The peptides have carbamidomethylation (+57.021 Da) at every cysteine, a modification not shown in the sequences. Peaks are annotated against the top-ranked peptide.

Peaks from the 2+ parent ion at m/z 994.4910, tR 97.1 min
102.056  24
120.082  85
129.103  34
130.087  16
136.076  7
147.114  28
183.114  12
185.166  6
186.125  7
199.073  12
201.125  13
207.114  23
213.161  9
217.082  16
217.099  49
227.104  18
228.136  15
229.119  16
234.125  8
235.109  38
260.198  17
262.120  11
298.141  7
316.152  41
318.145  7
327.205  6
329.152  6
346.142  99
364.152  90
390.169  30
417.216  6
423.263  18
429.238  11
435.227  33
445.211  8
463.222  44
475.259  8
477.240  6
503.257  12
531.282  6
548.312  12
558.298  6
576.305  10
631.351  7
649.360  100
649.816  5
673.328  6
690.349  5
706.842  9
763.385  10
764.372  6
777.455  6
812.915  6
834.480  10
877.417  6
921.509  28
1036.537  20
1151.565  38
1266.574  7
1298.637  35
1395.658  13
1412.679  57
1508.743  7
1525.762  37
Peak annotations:
* 147.114 = y1
* 260.198 = y2
* 423.263 = y3
* 649.360 = y5
* 777.455 = y6
* 834.480 = y7
* 921.509 = y8
* 1036.537 = y9
* 1151.565 = y10
* 1298.637 = y11
* 649.816 = y11²⁺
* 1412.679 = y12
* 706.842 = y12²⁺
* 1525.762 = y13
* 763.385 = y13²⁺
* 812.915 = y14²⁺
* 235.109 = b2
* 364.152 = b3
* 463.222 = b4
* 576.305 = b5
* 690.349 = b6
* 129.103 = y1-H2O
* 130.087 = y1-NH3
* 631.351 = y5-H2O
* 1395.658 = y12-NH3
* 1508.743 = y13-NH3
* 217.099 = b2-H2O
* 346.142 = b3-H2O
* 445.211 = b4-H2O
* 558.298 = b5-H2O
* 673.328 = b6-NH3
* 207.114 = a2
* 435.227 = a4
* 548.312 = a5
* 185.166 = internal VL-CO
* 186.125 = internal GK
* 199.073 = internal SE-H2O
* 201.125 = internal EV-CO
* 213.161 = internal VL
* 217.082 = internal SE
* 227.104 = internal PE
* 228.136 = internal LN
* 229.119 = internal EV
* 234.125 = internal NF-CO
* 262.120 = internal NF
* 298.141 = internal SEV-H2O
* 316.152 = internal SEV
* 327.205 = internal VLN
* 390.169 = internal PEY
* 429.238 = internal SEVL
* 503.257 = internal PEYL
* 102.056 = imm(E)
* 120.082 = imm(F)
* 136.076 = imm(Y)
Rank 1: FSEVLNFDDSGKPEYLK, 99%
Share of listed intensity explained: 95% | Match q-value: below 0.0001 | Protein match: Peroxisomal hydratase-dehydrogenase-epimerase (FOX2, A0A1D8PJ13) | Species: Candida albicans | Neutral mass: 1986.967 Da

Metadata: Taxonomy: Candida albicans. Experimental condition: material: isolated mitochondria; extract: FASP trypsin digest. Cleavage enzyme: trypsin. Spectra were recorded on LTQ Orbitrap Elite using HCD fragmentation.